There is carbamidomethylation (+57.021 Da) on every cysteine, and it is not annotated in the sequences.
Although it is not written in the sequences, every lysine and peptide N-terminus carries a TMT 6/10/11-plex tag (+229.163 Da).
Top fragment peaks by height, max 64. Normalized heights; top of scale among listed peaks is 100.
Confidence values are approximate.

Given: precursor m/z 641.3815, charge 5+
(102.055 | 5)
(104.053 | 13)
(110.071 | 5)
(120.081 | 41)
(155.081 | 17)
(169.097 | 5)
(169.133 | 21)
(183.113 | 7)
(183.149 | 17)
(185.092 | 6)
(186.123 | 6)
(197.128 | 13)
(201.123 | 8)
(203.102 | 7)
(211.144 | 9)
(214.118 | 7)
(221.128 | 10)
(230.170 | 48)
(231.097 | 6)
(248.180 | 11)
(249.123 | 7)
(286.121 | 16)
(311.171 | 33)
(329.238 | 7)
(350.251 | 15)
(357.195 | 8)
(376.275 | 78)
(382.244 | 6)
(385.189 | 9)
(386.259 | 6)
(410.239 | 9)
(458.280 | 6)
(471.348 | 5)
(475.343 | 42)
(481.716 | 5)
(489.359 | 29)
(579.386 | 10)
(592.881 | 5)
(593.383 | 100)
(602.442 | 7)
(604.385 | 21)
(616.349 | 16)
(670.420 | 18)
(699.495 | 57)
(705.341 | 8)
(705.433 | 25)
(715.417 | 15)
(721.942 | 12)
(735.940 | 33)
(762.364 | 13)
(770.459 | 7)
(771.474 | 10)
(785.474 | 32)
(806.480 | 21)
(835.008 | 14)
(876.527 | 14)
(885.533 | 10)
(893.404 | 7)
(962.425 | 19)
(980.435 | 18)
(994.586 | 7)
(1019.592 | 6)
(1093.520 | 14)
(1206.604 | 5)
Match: VETGVLKPGMVVTFAPVNVTTEVK
How sure: confident, 99%
Precursor mass error: +1.7 ppm | Bonds covered: 17 of 23 | Protein match: Elongation factor 1-alpha 1 (Eef1a1, P10126) | Location: 267-290 | Organism: Mus musculus | Order not fixed by the main ion series: T3-G4, L6-K7, P8-G9, F14-A15, P16-V17, N18-V19
Matched peaks: 102.055 is immonium E, 104.053 is immonium M, 120.081 is immonium F, 155.081 is int(PG), 169.097 is int(AP), 169.133 is int(PV-CO), 183.113 is int(VT-H2O), 185.092 is int(TT-H2O), 186.123 is int(VN-CO), 197.128 is int(PV), 201.123 is int(VT), 203.102 is int(TT), 214.118 is int(VN), 221.128 is int(TF-CO), 230.170 is cleaved tag, 231.097 is int(ET), 249.123 is int(TF), 286.121 is int(PGM), 311.171 is int(PVN), 329.238 is b1, 376.275 is y1, 385.189 is int(PGMV), 410.239 is int(PVNV), 458.280 is b2, 471.348 is int(LK), 475.343 is y2, 593.383 is b7++, 604.385 is y3, 616.349 is b4, 670.420 is b9++, 705.433 is y4, 715.417 is b5, 735.940 is b10++, 785.474 is b11++, 806.480 is y5, 835.008 is b12++, 876.527 is b13-H2O++, 885.533 is b13++, 994.586 is b15++, 1019.592 is y7

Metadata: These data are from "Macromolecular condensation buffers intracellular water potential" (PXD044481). The sample was obtained from Mus musculus. Experimental condition: material: primary lung fibroblasts; tmt channels: control, hypoosmotic, hyperosmotic, low temperature, high temperature (duplicates) mixed in one run. Protein cleavage by trypsin. Setup: Q Exactive, HCD.